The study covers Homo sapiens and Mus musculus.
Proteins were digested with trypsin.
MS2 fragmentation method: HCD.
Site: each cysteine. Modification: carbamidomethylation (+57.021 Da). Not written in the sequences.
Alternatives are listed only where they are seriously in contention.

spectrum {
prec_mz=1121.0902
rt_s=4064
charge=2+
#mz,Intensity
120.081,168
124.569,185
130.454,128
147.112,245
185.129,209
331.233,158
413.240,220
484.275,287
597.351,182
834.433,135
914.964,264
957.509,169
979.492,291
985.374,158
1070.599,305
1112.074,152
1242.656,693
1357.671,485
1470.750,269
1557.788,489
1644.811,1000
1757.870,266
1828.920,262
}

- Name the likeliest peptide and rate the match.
  LAVEALSSLDGDLSGRYYALK
P(correct): 99%
Lower-ranked matches: n/a

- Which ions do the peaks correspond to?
  1644.811: y15
1242.656: y11
1557.788: y14
1357.671: y12
1070.599: y9
979.492: y18 2+
484.275: b5
1470.750: y13
914.964: y17 2+
1828.920: y17
147.112: y1
413.240: b4
185.129: b2
597.351: b6
957.509: y8
331.233: y3
1112.074: precursor-H2O 2+